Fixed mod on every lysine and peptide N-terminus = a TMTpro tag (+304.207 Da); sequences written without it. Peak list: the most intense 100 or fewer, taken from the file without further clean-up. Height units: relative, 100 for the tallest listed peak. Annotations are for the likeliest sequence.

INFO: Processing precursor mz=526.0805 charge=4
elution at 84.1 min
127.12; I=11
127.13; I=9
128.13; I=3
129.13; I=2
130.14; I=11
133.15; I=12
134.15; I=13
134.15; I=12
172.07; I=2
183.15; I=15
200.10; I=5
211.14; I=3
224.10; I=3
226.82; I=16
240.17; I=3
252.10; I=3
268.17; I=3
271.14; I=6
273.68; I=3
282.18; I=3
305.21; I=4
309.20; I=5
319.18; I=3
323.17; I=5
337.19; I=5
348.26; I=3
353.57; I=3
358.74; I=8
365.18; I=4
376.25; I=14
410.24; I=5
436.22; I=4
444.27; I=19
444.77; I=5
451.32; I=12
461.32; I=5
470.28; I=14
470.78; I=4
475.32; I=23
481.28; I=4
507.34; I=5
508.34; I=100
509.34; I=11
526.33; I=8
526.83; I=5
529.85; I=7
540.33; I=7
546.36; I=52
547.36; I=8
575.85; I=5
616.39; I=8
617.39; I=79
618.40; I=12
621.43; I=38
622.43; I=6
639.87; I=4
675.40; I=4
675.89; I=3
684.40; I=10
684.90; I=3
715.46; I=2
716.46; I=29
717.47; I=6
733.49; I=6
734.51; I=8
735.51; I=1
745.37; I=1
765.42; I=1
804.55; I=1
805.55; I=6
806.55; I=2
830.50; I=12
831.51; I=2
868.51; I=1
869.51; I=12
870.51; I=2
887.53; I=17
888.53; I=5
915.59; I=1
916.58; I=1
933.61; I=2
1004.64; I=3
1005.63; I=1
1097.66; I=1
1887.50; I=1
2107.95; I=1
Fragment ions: [(451.32, "y1 +K"), (508.34, "y2 +G"), (621.43, "y3 +I"), (734.51, "y4 +L"), (805.55, "y5 +A"), (933.61, "y6 +Q"), (1004.64, "y7 +A"), (376.25, "b1 +A"), (475.32, "b2 +V"), (546.36, "b3 +A"), (617.39, "b4 +A"), (716.46, "b5 +V"), (830.50, "b6 +N"), (887.53, "b7 +G"), (1097.66, "b9 +PI"), (916.58, "y6-NH3"), (869.51, "b7-H2O"), (348.26, "a1"), (172.07, "int NG"), (183.15, "int PI-CO"), (200.10, "int AQ"), (211.14, "int PI"), (268.17, "int GPI"), (271.14, "int VNG"), (282.18, "int PIA"), (410.24, "int PIAQ"), (481.28, "int PIAQA"), (305.21, "tag ion"), (127.12, "tag reporter"), (127.13, "tag reporter"), (128.13, "tag reporter"), (129.13, "tag reporter"), (130.14, "tag reporter"), (133.15, "tag reporter"), (134.15, "tag reporter"), (134.15, "tag reporter"), (509.34, "y2 13C"), (547.36, "b3 13C"), (618.40, "b4 13C"), (622.43, "y3 13C"), (717.47, "b5 13C"), (735.51, "y4 13C"), (806.55, "y5 13C"), (831.51, "b6 13C"), (870.51, "b7-H2O 13C"), (888.53, "b7 13C"), (1005.63, "y7 13C")]
Best candidate: AVAAVNGPIAQALIGK
Match probability: 0.50
Next best: AVAAVNGPIAQAILGK 0.50
Measured neutral mass: 2100.293 Da

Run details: The enzyme used for digestion was trypsin. The instrument was Orbitrap Fusion Lumos.